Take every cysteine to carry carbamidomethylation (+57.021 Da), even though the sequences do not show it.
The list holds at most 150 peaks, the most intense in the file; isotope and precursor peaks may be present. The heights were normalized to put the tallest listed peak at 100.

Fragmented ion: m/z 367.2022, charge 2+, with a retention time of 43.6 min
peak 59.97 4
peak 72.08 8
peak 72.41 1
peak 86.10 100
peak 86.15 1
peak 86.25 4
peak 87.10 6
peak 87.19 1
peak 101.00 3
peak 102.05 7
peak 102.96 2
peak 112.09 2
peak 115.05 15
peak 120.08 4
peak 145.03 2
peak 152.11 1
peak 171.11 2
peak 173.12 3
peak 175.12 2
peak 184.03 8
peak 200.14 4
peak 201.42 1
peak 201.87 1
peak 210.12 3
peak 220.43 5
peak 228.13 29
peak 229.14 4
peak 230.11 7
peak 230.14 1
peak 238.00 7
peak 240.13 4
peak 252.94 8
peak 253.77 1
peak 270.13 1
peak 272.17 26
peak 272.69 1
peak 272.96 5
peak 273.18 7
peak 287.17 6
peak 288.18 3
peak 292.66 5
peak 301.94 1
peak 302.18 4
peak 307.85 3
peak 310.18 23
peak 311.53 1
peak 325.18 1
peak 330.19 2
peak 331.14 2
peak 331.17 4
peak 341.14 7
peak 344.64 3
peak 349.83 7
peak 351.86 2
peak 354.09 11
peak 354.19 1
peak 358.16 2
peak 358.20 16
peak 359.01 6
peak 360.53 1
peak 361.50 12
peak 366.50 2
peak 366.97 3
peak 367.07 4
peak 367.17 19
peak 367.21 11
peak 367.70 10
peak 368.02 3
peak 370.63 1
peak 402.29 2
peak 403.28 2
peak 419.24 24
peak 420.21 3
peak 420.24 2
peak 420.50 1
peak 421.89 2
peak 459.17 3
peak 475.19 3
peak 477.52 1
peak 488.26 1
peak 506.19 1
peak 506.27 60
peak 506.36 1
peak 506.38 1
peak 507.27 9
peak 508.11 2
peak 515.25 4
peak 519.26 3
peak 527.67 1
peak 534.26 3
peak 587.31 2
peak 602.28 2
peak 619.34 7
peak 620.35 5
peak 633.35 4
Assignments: 175.12 [y1 +R] | 272.17 [y2 +P] | 419.24 [y3 +F] | 506.27 [y4 +S] | 310.18 [y5^2 +L] | 115.05 [b2 +GG] | 228.13 [b3 +L] | 488.26 [y4-18] | 210.12 [b3-18] | 200.14 [a3] | 358.20 [precursor-18^2] | 171.11 [internal GL] | 86.10 [imm. L/I] | 112.09 [imm. R-17] | 120.08 [imm. F] | 87.10 [imm. L/I M+1] | 229.14 [b3 M+1] | 230.14 [b3 M+2] | 420.24 [y3 M+1] | 507.27 [y4 M+1]
Putative peptide: GGLSFPR (prob. 90%)
Precursor mass error: -2.8 ppm; Backbone bonds with an ion: 5 of 6; Species: Haloferax mediterranei; Termini: one end was not made by the enzyme

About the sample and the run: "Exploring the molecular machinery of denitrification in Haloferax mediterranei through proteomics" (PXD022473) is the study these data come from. Taxonomy: Haloferax mediterranei ATCC 33500. Sample details: strain: R-4 (ATCC 33500); material: membrane fraction (detergent micelles); genotype: wild type; treatment: anaerobic with 50 mM nitrate (denitrifying); time: 6 days anaerobic incubation; medium: 20% salt water with 0.5% yeast extract; extract: Triton X-100 solubilised membrane proteins; method: reversed-phase peptide LC, positive ESI QTOF, Auto MS/MS. Enzyme: trypsin. Fragmentation technique: CID.